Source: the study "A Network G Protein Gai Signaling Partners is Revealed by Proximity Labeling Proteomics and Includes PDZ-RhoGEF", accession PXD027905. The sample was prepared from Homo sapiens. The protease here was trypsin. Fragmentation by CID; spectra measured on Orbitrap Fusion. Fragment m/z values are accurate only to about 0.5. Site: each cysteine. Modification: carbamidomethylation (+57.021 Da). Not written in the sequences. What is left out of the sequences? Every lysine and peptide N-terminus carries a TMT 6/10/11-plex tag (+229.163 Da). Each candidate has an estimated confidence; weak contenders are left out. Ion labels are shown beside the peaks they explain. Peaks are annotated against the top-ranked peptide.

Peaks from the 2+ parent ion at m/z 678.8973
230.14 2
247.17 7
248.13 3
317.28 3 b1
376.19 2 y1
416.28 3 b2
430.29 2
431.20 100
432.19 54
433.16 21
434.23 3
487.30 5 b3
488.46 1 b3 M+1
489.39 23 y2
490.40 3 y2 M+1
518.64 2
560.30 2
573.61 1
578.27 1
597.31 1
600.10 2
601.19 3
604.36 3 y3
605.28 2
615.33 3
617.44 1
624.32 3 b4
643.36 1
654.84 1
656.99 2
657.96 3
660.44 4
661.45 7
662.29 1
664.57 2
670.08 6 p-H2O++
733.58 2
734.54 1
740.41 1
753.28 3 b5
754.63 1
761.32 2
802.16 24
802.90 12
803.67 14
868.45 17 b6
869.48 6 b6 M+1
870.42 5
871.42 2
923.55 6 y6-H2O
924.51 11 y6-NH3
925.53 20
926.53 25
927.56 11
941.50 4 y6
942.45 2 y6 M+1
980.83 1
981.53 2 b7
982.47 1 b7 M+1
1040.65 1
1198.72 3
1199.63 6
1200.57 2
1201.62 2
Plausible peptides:
- SVAHEDIK | firm
Mods: only the fixed ones; Chemical formula: C54[13C]8H103N13[15N]2O18; Theoretical neutral mass: 1355.7815 Da; Error: -1.0 ppm; From protein: Tyrosine-protein phosphatase non-receptor type 23 (PTPN23, Q9H3S7); Organism: Homo sapiens; Measured neutral mass: 1355.780 Da; Residues the ladder does not order: none